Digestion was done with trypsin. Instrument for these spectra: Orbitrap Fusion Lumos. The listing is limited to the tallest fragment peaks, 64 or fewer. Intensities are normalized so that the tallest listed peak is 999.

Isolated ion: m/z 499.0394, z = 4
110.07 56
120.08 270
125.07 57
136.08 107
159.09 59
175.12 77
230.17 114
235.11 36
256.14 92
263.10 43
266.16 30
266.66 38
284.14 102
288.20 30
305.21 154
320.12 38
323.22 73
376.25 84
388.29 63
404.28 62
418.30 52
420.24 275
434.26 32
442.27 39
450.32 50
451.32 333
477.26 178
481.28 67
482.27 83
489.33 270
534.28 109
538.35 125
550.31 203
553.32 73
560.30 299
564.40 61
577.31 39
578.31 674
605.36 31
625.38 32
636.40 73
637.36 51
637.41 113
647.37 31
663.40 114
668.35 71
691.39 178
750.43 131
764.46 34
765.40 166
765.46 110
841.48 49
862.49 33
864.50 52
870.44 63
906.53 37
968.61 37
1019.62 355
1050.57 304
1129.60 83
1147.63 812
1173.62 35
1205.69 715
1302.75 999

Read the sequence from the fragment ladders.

The precursor appears at m/z 499.0394 with charge 4+; its neutral mass is 1992.128 Da.

y-ion series, C-terminus onward, starting at 19.018 (water plus a proton):
y1 451.32: +432.30 = K(+304.21)
y2 538.35: +87.03 = S
y4 750.43: +212.08 = possibly D + P
y5 906.53: +156.10 = R
y6 1019.62: +113.09 = L/I
y7 1205.69: +186.07 = W
y8 1302.75: +97.06 = P
Between the last y ion and the whole peptide (MH+): 690.39 = an unresolved gap

Series: b; read from: N-terminus; start: a proton (1.007):
b1 420.24: +419.23 = maybe D, after taking off the terminal +304.21
b2 477.26: +57.02 = G
b3 578.31: +101.05 = T
b4 691.39: +113.08 = L/I

So far the sequence reads (419.23 Da)GTLPWLR(212.08 Da)SK(+304.21), with masses in place of the unread parts. L is written for L/I.

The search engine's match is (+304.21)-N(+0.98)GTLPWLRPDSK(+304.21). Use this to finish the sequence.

- (+304.21)-N(+0.98): calculated 419.234, observed 419.23
- PD: calculated 212.080, observed 212.08
The whole peptide comes to 1992.129 Da, against 1992.128 measured.

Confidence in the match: 99%
Peak identities:
| m/z | ion |
|---|---|
| 1302.75 | y8 |
| 1205.69 | y7 |
| 578.31 | b3 |
| 1019.62 | y6 |
| 451.32 | y1 |
| 560.30 | b3-18 |
| 420.24 | b1 |
| 550.31 | a3 |
| 691.39 | b4 |
| 477.26 | b2 |
| 765.40 | int. PWLRPD |
| 305.21 | cleaved tag |
| 750.43 | y4 |
| 538.35 | y2 |
| 663.40 | a4 |
| 284.14 | int. PW |
| 256.14 | int. PW-28 |
| 482.27 | int. LRPD |
| 553.32 | int. PWLR |
| 159.09 | imm(W) |
| 906.53 | y5 |